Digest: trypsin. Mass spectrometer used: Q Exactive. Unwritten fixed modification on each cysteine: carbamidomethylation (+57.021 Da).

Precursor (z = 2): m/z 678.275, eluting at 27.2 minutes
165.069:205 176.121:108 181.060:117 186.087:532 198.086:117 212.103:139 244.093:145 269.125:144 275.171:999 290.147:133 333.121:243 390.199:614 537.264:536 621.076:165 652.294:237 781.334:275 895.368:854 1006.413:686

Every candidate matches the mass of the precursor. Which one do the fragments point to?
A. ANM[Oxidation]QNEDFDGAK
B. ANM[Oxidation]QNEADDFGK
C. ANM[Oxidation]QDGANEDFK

(A)

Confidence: 90%
Peak assignments: 275.171 is y3 | 390.199 is y4 | 537.264 is y5 | 652.294 is y6 | 781.334 is y7 | 895.368 is y8 | 186.087 is b2 | 333.121 is b3 | 1006.413 is y9-NH3 | 269.125 is b3-CH4SO | 244.093 is internal NE